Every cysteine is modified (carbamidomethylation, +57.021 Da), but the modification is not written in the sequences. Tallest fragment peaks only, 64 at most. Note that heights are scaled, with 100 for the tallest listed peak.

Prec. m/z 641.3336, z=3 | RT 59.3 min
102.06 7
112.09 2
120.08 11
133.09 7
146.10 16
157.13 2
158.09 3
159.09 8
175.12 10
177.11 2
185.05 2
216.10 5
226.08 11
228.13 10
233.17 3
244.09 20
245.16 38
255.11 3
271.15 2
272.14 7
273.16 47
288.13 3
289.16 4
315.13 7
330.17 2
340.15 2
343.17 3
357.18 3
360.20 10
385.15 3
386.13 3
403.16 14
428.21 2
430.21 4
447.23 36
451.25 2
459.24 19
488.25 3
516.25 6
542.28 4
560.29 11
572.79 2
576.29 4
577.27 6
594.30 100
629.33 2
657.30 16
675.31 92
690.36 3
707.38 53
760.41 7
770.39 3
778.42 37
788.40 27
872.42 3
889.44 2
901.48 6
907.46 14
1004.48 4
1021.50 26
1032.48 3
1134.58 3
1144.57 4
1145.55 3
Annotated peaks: imm. E at 102.06, imm. R-NH3 at 112.09, imm. F at 120.08, y1-NH3 at 158.09, imm. W at 159.09, y1 at 175.12, int. NE-CO at 216.10, int. NE-H2O at 226.08, int. IN at 228.13, int. NE at 244.09, a2 at 245.16, y2-H2O at 271.15, y2-NH3 at 272.14, b2 at 273.16, int. WT at 288.13, y2 at 289.16, int. NEA at 315.13, int. TDI at 330.17, y3-NH3 at 343.17, int. INE at 357.18, y3 at 360.20, int. WTD-H2O at 385.15, int. WTD at 403.16, int. INEA at 428.21, y4-NH3 at 430.21, y4 at 447.23, b3 at 459.24, int. WTDI at 516.25, b4-H2O at 542.28, b4 at 560.29, y5-H2O at 576.29, y5-NH3 at 577.27, y5 at 594.30, b5-H2O at 657.30, b5 at 675.31, y6-NH3 at 690.36, y6 at 707.38, y7-H2O at 760.41, b6-H2O at 770.39, y7 at 778.42, b6 at 788.40, y8-H2O at 889.44, b7 at 901.48, y8 at 907.46, y9-NH3 at 1004.48, y9 at 1021.50, y10 at 1134.58, b9 at 1144.57
Peptide matches:
* [Delta:H(2)C(2)]-VFWTDIINEAIFSANR [probable]
Modifications: an acetaldehyde adduct on the N-terminus
Error: +2.9 ppm
Explained intensity: 93%
Protein: Low-density lipoprotein receptor (LDLR, P01130)
Location: 618-633
Precursor neutral mass: 1920.979 Da

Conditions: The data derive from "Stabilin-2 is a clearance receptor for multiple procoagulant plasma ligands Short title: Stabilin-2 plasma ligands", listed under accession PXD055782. Sample: Homo sapiens. The sample: material: cultured cells incubated with human plasma; treatment: human plasma and biotin (TurboID proximity labeling); extract: streptavidin pull-down of biotinylated proteins. The protease here was trypsin. Instrument: Q Exactive; fragmentation: HCD.